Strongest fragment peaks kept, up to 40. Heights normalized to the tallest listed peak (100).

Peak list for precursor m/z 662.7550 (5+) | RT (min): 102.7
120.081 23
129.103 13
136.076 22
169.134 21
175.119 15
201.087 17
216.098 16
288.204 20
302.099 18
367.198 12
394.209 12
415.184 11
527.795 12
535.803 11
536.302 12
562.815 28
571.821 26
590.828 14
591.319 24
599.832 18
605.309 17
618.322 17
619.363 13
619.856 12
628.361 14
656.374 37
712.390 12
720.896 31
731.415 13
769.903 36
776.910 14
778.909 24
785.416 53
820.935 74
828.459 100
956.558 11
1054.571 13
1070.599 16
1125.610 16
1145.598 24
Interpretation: QSPVPILHGAAALADDLAEELQNKPLNSEIR, probability 99%
Modified residues: none; Calculated monoisotopic mass: 3308.7365 Da; Precursor error: +0.6 ppm; Explained intensity: 82%; Bonds covered: 16 of 30; From protein: MAGUK p55 subfamily member 7 (MPP7, Q5T2T1); Position in protein: 63-93; Neutral mass: 3308.739 Da; Residues whose order the peaks leave open: Q1-S2, P3-A11, A14-D16, P25-L26, N27-E29
Assigned peaks:
120.081 23 n/a
129.103 13 n/a
136.076 22 n/a
169.134 21 n/a
175.119 15 y1
201.087 17 internal-AE
216.098 16 b2
288.204 20 y2
302.099 18 internal-ADD
367.198 12 n/a
394.209 12 b4-H2O
415.184 11 internal-LADD
527.795 12 b11-NH3++
535.803 11 y9++
536.302 12 b11++
562.815 28 b12-H2O++
571.821 26 b12++
590.828 14 y10-H2O++
591.319 24 y10-NH3++
599.832 18 y10++
605.309 17 n/a
618.322 17 y5
619.363 13 b13-H2O++
619.856 12 n/a
628.361 14 b13++
656.374 37 y11++
712.390 12 b15-H2O++
720.896 31 y12++
731.415 13 n/a
769.903 36 b16-H2O++
776.910 14 y13-NH3++
778.909 24 b16++
785.416 53 y13++
820.935 74 y14++
828.459 100 y7
956.558 11 y8
1054.571 13 b11-NH3
1070.599 16 y9
1125.610 16 b12-NH3
1145.598 24 n/a

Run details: organism=Homo sapiens. Recorded for this sample: material: kidney tissue; method: LC-MS/MS, Q Exactive HF. The peptides come from proteins digested with trypsin. Method used for fragmentation: HCD.